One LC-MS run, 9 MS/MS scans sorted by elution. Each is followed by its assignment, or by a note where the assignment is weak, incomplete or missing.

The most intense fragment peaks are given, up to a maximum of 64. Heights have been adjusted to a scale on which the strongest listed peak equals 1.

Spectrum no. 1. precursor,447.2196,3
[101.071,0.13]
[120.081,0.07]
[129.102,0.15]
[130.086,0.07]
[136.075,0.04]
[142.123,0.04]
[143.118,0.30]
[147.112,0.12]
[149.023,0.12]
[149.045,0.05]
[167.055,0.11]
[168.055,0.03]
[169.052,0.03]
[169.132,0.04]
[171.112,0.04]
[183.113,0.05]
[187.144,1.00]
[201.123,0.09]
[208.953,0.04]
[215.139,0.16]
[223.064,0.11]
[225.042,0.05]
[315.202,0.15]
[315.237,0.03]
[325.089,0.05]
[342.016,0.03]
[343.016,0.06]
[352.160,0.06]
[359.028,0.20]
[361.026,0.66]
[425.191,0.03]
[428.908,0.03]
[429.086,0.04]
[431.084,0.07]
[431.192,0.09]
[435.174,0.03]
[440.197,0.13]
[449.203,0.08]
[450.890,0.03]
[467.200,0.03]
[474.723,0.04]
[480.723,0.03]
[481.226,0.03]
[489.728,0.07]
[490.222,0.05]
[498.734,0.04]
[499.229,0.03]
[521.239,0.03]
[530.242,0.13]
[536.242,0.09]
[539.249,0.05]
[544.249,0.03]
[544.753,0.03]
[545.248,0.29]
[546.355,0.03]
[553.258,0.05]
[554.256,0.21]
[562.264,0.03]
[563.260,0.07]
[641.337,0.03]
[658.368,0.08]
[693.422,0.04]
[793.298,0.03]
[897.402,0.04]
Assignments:
147.112,y1
315.202,y3
897.402,y8
449.203,y8²⁺
498.734,y9²⁺
563.260,y10²⁺
215.139,b2
129.102,y1-H2O
130.086,y1-NH3
201.123,y2-NH3
440.197,y8-H2O²⁺
489.728,y9-H2O²⁺
490.222,y9-NH3²⁺
554.256,y10-H2O²⁺
187.144,a2
Plausible peptides:
  TIEVSAERDPAK plus an aluminium ion in place of three protons (+23.958 Da), site not determined | weak, 40%

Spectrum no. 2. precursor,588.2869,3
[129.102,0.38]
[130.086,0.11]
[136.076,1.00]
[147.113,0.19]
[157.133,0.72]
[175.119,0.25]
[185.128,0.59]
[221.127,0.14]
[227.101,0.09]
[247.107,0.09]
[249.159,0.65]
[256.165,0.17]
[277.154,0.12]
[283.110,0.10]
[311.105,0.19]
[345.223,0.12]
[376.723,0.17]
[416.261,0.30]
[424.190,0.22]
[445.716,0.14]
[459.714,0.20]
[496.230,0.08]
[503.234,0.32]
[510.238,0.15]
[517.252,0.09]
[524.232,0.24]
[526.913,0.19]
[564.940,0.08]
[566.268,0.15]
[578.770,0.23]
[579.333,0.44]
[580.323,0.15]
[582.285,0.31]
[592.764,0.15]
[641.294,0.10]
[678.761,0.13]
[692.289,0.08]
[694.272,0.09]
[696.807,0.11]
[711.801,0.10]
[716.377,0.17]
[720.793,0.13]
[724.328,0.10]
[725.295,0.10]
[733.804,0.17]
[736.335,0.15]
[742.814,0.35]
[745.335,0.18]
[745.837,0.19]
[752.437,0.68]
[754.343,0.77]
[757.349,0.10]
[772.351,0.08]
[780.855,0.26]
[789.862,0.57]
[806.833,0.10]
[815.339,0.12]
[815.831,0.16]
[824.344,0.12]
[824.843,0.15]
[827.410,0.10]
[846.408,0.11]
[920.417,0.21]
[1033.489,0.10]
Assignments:
175.119,y1
345.223,y3
416.261,y4
716.377,y6
641.294,y11²⁺
754.343,y13²⁺
503.234,y13³⁺
789.862,y14²⁺
526.913,y14³⁺
846.408,y15²⁺
185.128,b2
256.165,b3
592.764,b11²⁺
827.410,y7-H2O
696.807,y12-H2O²⁺
745.335,y13-H2O²⁺
745.837,y13-NH3²⁺
780.855,y14-H2O²⁺
157.133,a2
582.285,p-H2O³⁺
227.101,int(PE)
136.076,imm Y
Plausible peptides:
  ALAPEIVGEEHYAVAR + a calcium ion in place of two protons (+37.947 Da) (site open) | strong, 90%
Protein's organism: Bacillus atrophaeus

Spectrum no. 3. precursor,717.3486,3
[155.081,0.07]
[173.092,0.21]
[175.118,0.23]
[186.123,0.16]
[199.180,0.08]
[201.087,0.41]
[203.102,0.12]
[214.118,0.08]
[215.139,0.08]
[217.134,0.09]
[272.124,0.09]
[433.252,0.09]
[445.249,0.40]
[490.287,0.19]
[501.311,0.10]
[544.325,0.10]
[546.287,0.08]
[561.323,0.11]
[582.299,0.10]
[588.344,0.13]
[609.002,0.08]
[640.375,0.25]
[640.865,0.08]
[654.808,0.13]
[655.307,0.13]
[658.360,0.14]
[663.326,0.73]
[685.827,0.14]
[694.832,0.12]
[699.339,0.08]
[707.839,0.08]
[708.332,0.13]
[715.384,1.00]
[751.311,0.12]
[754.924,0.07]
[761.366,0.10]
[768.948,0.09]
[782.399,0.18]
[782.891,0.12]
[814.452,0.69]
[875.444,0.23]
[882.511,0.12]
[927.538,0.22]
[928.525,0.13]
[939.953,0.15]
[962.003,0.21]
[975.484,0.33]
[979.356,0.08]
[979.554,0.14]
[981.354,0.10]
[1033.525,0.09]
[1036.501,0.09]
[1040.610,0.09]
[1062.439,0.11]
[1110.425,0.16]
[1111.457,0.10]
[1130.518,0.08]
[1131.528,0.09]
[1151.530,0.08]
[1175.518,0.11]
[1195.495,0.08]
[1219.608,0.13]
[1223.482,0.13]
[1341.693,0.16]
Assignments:
175.118,y1
445.249,y4
544.325,y5
658.360,y6
715.384,y7
814.452,y8
927.538,y9
1040.610,y10
875.444,y17²⁺
939.953,y18²⁺
975.484,y19²⁺
201.087,b2
272.124,b3
979.356,b10
1110.425,b11
1223.482,b12
173.092,a2
1195.495,a12
186.123,int(NV-CO)
214.118,int(NV)
Plausible peptides:
  AEAEGEGQQGMLLVGNVGVNR and a sodium ion in place of a proton (+21.982 Da), position not fixed by the fragments | strong, 90%
Protein's organism: Bacillus atrophaeus

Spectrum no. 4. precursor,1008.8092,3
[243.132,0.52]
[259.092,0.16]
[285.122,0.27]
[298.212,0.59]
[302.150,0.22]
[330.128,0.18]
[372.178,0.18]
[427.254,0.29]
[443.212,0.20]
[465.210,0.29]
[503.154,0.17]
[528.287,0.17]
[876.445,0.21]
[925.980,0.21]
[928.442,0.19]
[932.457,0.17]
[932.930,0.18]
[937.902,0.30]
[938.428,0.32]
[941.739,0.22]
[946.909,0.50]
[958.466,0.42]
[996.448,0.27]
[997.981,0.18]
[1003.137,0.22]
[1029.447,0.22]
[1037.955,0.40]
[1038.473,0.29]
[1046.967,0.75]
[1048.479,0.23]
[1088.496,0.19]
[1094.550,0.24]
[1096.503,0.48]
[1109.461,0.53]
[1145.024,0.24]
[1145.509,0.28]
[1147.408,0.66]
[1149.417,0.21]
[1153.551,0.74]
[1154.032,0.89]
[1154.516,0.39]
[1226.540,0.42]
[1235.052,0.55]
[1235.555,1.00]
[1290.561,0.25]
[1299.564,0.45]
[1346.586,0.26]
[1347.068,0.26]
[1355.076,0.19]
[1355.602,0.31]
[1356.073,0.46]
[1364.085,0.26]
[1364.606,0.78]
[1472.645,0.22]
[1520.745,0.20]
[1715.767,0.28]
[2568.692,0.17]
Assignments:
465.210,y4
1109.461,y10
946.909,y17²⁺
996.448,y18²⁺
1046.967,y19²⁺
1096.503,y20²⁺
1235.052,y22²⁺
1299.564,y23²⁺
1364.085,y24²⁺
298.212,b3
427.254,b4
932.457,b8
958.466,b17²⁺
937.902,y17-H2O²⁺
1037.955,y19-H2O²⁺
1038.473,y19-NH3²⁺
1145.024,y21-NH3²⁺
1226.540,y22-NH3²⁺
1290.561,y23-H2O²⁺
1355.076,y24-H2O²⁺
1355.602,y24-NH3²⁺
1003.137,p-NH3³⁺
243.132,int(IE)
259.092,int(EE)
1235.555,y22²⁺ M+1
Plausible peptides:
  ALIEEYNVTVPVAIHLDHGSSFESC[+57.0215]AK, carrying a calcium ion in place of two protons (+37.947 Da) at an undetermined site | weak, 40%

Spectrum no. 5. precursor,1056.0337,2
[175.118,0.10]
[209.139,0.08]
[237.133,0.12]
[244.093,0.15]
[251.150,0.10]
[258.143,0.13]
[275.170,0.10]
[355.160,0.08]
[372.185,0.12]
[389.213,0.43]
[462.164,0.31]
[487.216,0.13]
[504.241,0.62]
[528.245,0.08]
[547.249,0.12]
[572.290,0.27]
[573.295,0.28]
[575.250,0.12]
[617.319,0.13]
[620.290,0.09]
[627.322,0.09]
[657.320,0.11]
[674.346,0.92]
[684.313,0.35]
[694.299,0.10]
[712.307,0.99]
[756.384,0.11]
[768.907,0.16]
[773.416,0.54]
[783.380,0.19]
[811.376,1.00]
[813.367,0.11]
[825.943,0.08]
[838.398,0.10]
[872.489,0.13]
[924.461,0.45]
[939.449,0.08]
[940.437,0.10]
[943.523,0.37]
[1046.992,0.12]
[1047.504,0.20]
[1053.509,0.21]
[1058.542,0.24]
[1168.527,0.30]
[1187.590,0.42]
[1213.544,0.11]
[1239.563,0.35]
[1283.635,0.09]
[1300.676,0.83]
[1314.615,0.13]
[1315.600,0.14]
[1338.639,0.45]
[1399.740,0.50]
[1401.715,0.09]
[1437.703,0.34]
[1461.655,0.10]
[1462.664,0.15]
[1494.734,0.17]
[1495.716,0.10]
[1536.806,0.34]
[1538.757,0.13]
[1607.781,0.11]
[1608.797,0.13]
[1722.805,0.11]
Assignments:
275.170,y2
389.213,y3
504.241,y4
617.319,y5
674.346,y6
773.416,y7
872.489,y8
943.523,y9
1058.542,y10
1187.590,y11
1300.676,y12
1399.740,y13
1536.806,y14
768.907,y14²⁺
462.164,b4
575.250,b5
712.307,b6
811.376,b7
924.461,b8
1053.509,b9
1168.527,b10
1239.563,b11
620.290,b11²⁺
1338.639,b12
1437.703,b13
1494.734,b14
258.143,y2-NH3
372.185,y3-NH3
487.216,y4-NH3
657.320,y6-NH3
756.384,y7-NH3
1283.635,y12-NH3
694.299,b6-H2O
684.313,a6
783.380,a7
1047.504,p-NH3²⁺
209.139,int(HV-CO)
237.133,int(HV)
244.093,int(QD)
251.150,int(LH)
Plausible peptides:
  SMQDLHVIEDAVVGIDNQK | strong, 90%
Intensity explained: 81%; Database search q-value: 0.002; Protein's organism: Bacillus atrophaeus

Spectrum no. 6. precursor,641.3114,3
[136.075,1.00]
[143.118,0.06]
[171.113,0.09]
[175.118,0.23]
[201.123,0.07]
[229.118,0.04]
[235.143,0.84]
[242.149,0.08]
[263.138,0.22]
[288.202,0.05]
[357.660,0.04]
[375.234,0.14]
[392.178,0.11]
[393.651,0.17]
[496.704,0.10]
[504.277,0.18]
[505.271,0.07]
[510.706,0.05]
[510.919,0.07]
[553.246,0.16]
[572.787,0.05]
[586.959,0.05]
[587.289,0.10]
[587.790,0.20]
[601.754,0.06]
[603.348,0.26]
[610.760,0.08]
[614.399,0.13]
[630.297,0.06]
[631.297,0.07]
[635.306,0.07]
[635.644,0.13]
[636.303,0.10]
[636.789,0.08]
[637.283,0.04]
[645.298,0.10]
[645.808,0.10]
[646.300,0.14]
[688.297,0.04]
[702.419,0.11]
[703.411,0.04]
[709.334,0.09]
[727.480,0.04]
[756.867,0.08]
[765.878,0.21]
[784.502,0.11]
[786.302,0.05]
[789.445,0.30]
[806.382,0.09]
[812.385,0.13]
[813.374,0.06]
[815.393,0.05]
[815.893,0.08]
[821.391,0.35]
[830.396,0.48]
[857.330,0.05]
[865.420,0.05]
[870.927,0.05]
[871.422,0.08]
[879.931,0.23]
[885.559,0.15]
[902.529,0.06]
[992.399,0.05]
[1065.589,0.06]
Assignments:
175.118,y1
288.202,y2
375.234,y3
504.277,y4
603.348,y5
702.419,y6
789.445,y7
902.529,y8
1065.589,y9
645.298,y11²⁺
709.334,y12²⁺
765.878,y13²⁺
510.919,y13³⁺
830.396,y14²⁺
879.931,y15²⁺
586.959,y15³⁺
263.138,b2
392.178,b3
786.302,b6
857.330,b7
636.303,y11-H2O²⁺
636.789,y11-NH3²⁺
756.867,y13-H2O²⁺
821.391,y14-H2O²⁺
870.927,y15-H2O²⁺
871.422,y15-NH3²⁺
235.143,a2
635.306,p-H2O³⁺
201.123,int(IS)
229.118,int(VE)
242.149,int(LQ)
136.075,imm Y
587.289,y15³⁺ M+1
635.644,p-H2O³⁺ M+1
Plausible peptides:
  YVELQDAYISVVESLR plus a calcium ion in place of two protons (+37.947 Da), site not determined | strong, 90%
Protein's organism: Bacillus atrophaeus

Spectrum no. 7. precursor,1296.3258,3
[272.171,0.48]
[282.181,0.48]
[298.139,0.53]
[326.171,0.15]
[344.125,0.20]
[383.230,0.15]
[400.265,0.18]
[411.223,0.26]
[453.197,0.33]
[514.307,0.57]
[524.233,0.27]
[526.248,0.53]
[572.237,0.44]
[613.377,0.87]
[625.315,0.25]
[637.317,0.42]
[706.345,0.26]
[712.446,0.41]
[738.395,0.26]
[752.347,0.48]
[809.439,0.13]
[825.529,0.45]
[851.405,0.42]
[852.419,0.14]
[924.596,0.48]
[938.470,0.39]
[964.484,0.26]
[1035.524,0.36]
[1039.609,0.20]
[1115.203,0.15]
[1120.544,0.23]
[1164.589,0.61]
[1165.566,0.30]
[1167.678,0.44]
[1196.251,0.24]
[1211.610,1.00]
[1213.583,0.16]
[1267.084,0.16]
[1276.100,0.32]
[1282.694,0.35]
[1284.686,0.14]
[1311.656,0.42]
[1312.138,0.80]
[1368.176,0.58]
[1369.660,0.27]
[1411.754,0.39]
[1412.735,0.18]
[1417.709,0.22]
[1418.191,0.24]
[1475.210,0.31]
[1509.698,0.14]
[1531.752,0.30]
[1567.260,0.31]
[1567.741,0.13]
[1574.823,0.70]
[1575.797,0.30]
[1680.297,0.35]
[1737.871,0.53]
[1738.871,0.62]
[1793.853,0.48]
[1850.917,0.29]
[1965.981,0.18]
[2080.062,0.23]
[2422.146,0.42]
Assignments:
272.171,y2
400.265,y3
514.307,y4
613.377,y5
712.446,y6
825.529,y7
924.596,y8
1039.609,y9
1167.678,y10
1282.694,y11
1411.754,y12
1574.823,y13
1737.871,y14
1965.981,y16
2422.146,y20
1211.610,y20²⁺
1276.100,y21²⁺
1311.656,y22²⁺
1368.176,y23²⁺
1417.709,y24²⁺
1475.210,y25²⁺
1531.752,y26²⁺
1567.260,y27²⁺
282.181,b3-H2O
298.139,int(PEA)
326.171,int(VPE)
344.125,int(PMD)
411.223,int(PEAL)
453.197,int(PEPE)
524.233,int(PEPEA)
526.248,int(PEALD)
572.237,int(PMDLD)
625.315,int(PEALDV)
637.317,int(PEPEAL)
1738.871,y14 M+1
Plausible peptides:
  VTVPEPEALDVLAEPMDLDIYYEDQDVLVVNKPR at M+2 | very strong, 99%
Intensity explained: 64%; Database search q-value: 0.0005; Protein's organism: Bacillus atrophaeus

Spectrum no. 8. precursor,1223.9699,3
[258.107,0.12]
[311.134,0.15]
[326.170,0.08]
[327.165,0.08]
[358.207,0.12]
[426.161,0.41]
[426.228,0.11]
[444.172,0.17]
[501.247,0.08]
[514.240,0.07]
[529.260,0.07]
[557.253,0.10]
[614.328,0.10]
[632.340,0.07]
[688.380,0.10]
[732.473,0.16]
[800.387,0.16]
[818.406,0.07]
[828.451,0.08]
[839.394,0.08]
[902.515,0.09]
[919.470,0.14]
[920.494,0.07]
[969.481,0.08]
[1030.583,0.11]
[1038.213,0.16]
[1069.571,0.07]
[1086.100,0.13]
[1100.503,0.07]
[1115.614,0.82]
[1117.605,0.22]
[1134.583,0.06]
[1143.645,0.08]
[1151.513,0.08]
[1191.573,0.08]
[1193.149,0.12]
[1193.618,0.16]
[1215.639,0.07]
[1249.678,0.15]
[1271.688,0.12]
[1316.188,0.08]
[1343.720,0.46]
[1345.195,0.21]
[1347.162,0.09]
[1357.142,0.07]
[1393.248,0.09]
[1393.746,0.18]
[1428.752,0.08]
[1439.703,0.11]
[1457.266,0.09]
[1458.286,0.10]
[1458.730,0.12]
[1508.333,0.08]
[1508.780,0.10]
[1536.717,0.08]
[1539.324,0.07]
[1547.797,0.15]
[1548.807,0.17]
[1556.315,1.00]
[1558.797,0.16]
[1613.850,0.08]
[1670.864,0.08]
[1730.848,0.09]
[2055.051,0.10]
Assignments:
732.473,y6
1193.149,y22²⁺
1249.678,y23²⁺
1343.720,y25²⁺
1393.248,y26²⁺
1428.752,y27²⁺
1457.266,y28²⁺
1556.315,y30²⁺
258.107,b2
444.172,b4
557.253,b5
920.494,y16-H2O²⁺
1547.797,y30-NH3²⁺
311.134,b3-H2O
426.161,b4-H2O
529.260,a5
326.170,int(DIP)
327.165,int(PTGA)
1393.746,y26²⁺ M+1
Plausible peptides:
  EQADIPTGAVGMITNGLAAEEILQNGRADLIFIAR at M+2 | strong, 90%
Intensity explained: 41%; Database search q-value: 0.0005; Protein's organism: Bacillus atrophaeus

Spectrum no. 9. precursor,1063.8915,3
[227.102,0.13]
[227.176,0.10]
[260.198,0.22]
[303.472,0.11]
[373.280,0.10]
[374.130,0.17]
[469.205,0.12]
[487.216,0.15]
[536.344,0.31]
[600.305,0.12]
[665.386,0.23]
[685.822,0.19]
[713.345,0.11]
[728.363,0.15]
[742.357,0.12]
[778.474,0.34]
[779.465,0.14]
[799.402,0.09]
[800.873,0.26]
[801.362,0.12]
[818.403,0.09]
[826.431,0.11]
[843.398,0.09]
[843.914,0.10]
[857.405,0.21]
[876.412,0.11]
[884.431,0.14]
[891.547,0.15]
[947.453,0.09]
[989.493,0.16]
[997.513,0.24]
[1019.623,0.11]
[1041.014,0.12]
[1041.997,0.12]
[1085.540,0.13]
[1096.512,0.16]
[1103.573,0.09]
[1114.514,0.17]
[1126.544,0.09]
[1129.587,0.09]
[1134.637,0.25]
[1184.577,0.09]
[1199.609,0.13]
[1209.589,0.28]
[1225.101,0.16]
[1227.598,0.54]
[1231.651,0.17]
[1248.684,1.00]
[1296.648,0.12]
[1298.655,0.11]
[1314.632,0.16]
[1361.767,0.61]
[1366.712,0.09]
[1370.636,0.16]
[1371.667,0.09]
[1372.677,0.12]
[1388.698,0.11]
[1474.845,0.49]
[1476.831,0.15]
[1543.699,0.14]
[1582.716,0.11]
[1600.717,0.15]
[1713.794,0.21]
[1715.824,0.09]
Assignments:
260.198,y2
373.280,y3
536.344,y4
665.386,y5
778.474,y6
891.547,y7
1019.623,y8
1134.637,y9
1248.684,y10
1361.767,y11
1474.845,y12
1231.651,y22²⁺
1114.514,b9
1227.598,b10
1314.632,b11
1371.667,b12
1543.699,b14
1600.717,b15
800.873,b15²⁺
1713.794,b16
857.405,b16²⁺
1096.512,b9-H2O
1209.589,b10-H2O
1582.716,b15-H2O
1199.609,a10
227.102,int(PE)
227.176,int(LI)
1372.677,b12 M+1
Plausible peptides:
  ETPEIRDC[+57.0215]LISGGDGLLINDQILEYILK at M+2 | very strong, 99%
Intensity explained: 61%; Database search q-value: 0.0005; Protein's organism: Bacillus atrophaeus

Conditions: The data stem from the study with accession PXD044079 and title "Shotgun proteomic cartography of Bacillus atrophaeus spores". Organism of origin: Bacillus atrophaeus ATCC 9372. Sample conditions: strain: ATCC 9372; material: spores; extract: SDS-PAGE single band, trypsin digest. Proteins were digested with trypsin. Instrument of acquisition: Q Exactive HF.